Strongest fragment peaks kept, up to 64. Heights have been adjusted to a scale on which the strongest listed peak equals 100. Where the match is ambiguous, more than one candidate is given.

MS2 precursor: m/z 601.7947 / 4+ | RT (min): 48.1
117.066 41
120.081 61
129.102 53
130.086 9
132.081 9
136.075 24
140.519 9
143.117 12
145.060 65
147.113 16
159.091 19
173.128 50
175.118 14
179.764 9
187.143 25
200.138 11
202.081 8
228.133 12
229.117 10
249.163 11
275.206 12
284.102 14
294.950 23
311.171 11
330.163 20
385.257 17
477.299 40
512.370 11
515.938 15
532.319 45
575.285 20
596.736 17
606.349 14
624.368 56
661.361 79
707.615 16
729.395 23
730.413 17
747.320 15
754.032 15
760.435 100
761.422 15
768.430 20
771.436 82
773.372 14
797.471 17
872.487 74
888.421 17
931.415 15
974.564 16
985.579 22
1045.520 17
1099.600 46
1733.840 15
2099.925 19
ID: SGGGTVYHDM[+15.9949]GNINLTFFTTKK
Estimated confidence: almost certain, 99%
Mods: oxidation on M10 | Precursor mass error: -1.3 ppm | Matched intensity: 47% | Bonds covered: 11 of 21 | Residues the ladder does not order: S1-G2, G4-N12
Ion assignments: y1 at 147.11 | y2 at 275.21 | y4 at 477.30 | y5 at 624.37 | y6 at 771.44 | y7 at 872.49 | y8 at 985.58 | y9 at 1099.60 | y20³⁺ at 754.03 | b2 at 145.06 | b3 at 202.08 | b12²⁺ at 596.74 | y1-H2O at 129.10 | y1-NH3 at 130.09 | y5-H2O at 606.35 | a2 at 117.07 | internal-NI-CO at 200.14 | internal-NI at 228.13 | immonium F at 120.08 | immonium Y at 136.08

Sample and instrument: Origin (species): Homo sapiens. Proteins were digested with trypsin. The peptide ions were fragmented by HCD.